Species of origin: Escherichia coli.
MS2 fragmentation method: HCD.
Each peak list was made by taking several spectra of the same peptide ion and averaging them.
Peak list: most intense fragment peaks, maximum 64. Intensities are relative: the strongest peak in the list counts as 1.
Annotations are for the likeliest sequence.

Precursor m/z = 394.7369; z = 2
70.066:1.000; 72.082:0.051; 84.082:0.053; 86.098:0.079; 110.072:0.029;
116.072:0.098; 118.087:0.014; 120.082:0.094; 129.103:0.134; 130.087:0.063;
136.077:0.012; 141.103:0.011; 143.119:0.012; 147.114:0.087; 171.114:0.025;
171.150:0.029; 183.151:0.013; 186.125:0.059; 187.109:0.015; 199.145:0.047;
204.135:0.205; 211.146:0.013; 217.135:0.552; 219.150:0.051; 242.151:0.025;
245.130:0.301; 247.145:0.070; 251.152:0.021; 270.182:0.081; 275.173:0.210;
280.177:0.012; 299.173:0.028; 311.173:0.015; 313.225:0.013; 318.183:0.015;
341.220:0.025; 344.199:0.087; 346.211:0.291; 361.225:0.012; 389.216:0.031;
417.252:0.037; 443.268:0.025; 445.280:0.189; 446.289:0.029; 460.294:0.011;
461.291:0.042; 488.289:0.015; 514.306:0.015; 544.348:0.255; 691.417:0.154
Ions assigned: 70.066 = imm. P, 72.082 = imm. V, 84.082 = imm. K-NH3, 120.082 = imm. F, 129.103 = y1-H2O, 130.087 = y1-NH3, 143.119 = int. VA-CO, 147.114 = y1, 171.114 = int. VA, 171.150 = int. VV-CO, 186.125 = y2-H2O, 187.109 = y2-NH3, 199.145 = int. VV, 204.135 = y2, 217.135 = a2, 219.150 = int. FV-CO, 242.151 = int. VAA, 245.130 = b2, 247.145 = int. FV, 270.182 = int. VVA, 275.173 = y3, 299.173 = int. VAAG, 341.220 = int. VVAA, 344.199 = b3, 346.211 = y4, 417.252 = int. FVVA, 443.268 = b4, 445.280 = y5, 446.289 = y5 isotope, 514.306 = b5, 544.348 = y6, 691.417 = y7
Match: PFVVAAGK, 99%
Calculated monoisotopic mass: 787.4592 Da | Intensity explained: 90% | Protein: Pseudouridine-5'-phosphate glycosidase (psuG, P33025) | Location: 100-107 | Order taken from the database: none